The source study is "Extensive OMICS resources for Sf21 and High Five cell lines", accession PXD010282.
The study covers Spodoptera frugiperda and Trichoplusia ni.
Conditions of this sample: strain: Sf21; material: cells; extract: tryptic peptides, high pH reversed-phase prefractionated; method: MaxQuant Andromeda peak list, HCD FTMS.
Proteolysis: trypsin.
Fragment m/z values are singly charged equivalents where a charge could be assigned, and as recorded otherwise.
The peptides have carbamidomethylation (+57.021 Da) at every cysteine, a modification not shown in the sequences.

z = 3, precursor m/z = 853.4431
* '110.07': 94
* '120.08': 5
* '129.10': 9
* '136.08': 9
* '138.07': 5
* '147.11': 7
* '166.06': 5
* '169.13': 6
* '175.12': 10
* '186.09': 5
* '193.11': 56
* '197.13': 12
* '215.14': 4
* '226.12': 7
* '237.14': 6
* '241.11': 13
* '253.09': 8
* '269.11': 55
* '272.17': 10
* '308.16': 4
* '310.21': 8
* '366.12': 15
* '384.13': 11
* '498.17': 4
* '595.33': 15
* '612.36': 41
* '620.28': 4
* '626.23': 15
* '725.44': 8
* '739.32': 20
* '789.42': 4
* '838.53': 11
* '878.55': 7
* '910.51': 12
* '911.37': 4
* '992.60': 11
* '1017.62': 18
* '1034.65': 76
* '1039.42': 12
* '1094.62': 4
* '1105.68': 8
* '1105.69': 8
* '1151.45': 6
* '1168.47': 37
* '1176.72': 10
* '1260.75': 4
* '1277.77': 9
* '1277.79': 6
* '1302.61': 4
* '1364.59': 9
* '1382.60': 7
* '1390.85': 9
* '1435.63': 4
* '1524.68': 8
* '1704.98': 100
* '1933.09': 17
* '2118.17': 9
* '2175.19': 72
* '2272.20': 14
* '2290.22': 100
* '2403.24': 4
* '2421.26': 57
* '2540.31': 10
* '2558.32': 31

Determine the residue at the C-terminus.
Residue: arginine (R).

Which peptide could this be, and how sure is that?
HMDGGQIDGQEITAAPVLIPSRPR (almost certain, 99%)

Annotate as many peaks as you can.
175.12 y1 | 272.17 y2 | 612.36 y5 | 725.44 y6 | 838.53 y7 | 1034.65 y9 | 1105.68 y10 | 1176.72 y11 | 1277.77 y12 | 1390.85 y13 | 1704.98 y16 | 910.51 y17++ | 1933.09 y18 | 2118.17 y20 | 2175.19 y21 | 2290.22 y22 | 2421.26 y23 | 269.11 b2 | 384.13 b3 | 498.17 b5 | 626.23 b6 | 739.32 b7 | 911.37 b9 | 1039.42 b10 | 1168.47 b11 | 1382.60 b13 | 1524.68 b15 | 595.33 y5-NH3 | 1017.62 y9-NH3 | 1260.75 y12-NH3 | 2272.20 y22-H2O | 2403.24 y23-H2O | 366.12 b3-H2O | 1151.45 b11-NH3 | 1364.59 b13-H2O | 1435.63 b14-H2O | 241.11 a2 | 2558.32 precursor | 169.13 PV-CO internal | 186.09 GQ internal | 197.13 PV internal | 215.14 IT internal | 310.21 PVL internal | 110.07 immonium H